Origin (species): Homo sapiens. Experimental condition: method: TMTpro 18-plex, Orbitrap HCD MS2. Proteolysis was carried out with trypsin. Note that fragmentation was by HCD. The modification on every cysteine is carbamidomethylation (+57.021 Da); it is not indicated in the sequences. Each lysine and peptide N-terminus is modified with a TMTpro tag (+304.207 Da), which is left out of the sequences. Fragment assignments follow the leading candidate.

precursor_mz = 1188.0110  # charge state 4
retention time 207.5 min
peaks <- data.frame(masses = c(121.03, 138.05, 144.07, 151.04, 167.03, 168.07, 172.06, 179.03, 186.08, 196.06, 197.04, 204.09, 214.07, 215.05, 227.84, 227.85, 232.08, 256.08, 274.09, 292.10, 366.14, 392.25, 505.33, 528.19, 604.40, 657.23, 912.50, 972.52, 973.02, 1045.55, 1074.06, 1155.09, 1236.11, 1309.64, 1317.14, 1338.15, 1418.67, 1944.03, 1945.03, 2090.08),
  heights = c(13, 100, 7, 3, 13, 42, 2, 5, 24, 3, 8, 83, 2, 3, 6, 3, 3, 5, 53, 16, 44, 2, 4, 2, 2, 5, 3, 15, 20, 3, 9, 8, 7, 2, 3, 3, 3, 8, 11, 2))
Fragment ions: b1 392.25 | b2 505.33 | b3 604.40 | HexNAc fragment 138.05 | HexNAc fragment 144.07 | HexNAc-2H2O 168.07 | HexNAc-H2O 186.08 | HexNAc 204.09 | NeuAc-H2O 274.09 | NeuAc 292.10 | HexHexNAc 366.14 | Hex2HexNAc 528.19 | HexHexNAcNeuAc 657.23 | Y1^2+ 972.52 | Y1+Fuc^2+ 1045.55 | Y2^2+ 1074.06 | Y3^2+ 1155.09 | Y4^2+ 1236.11 | Y5^2+ 1317.14 | Y1 1944.03 | Y1+Fuc 2090.08 | Y1^2+ iso1 973.02 | Y1 iso1 1945.03
Top hit: SLVTQYLN[Glycan:HexNAc5Hex6Fuc1NeuAc3]ATGNR picked at isotope +1 (fairly high)
Chemical formula: C184[13C]7H312N28[15N]2O107 | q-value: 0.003 | Protein match: Amino acid transporter heavy chain SLC3A2 (SLC3A2, P08195) | Protein's organism: Homo sapiens | Neutral mass: 4748.015 Da (M+1 peak)